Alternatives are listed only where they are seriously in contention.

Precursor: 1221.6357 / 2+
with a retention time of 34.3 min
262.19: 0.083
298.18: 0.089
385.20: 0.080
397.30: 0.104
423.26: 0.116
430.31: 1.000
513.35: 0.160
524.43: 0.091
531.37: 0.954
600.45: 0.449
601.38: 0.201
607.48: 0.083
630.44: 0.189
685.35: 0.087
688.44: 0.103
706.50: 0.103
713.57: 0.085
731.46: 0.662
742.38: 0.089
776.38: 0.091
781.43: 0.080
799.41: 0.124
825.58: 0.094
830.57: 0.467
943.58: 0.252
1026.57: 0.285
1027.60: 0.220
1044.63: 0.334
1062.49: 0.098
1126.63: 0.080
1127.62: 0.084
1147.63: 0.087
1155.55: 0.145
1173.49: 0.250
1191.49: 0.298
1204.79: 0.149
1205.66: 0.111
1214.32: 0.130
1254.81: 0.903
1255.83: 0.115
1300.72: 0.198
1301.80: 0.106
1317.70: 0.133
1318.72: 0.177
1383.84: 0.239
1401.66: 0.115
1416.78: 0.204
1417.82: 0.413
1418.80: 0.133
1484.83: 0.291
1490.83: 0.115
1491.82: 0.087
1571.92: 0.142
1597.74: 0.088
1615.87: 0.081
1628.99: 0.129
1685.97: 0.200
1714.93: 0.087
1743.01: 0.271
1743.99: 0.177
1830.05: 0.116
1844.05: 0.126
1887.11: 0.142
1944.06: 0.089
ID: VFITSQNHGYAVVPESIPAEVGK, low
Explained peaks:
600.45: y6
601.38: y6 isotope
713.57: y7
1026.57: y10
1027.60: y10 isotope
1147.63: b10
1300.72: b12-NH3
1301.80: b12-NH3 isotope
1317.70: b12
1416.78: b13

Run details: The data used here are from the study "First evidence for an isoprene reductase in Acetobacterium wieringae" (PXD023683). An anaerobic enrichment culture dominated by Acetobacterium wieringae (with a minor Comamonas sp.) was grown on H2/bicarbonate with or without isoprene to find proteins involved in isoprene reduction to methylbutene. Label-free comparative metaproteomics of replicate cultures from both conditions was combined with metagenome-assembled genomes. Sample conditions: organism: enrichment culture (Acetobacterium wieringae and Comamonas sp.); material: cells; medium: H2/bicarbonate minimal medium; treatment: isoprene; time: 10 days. Proteolysis: trypsin. The fragmentation method was HCD, and the measurements were made on Orbitrap Fusion Lumos. The fragment scans are low resolution (about ±0.5 m/z).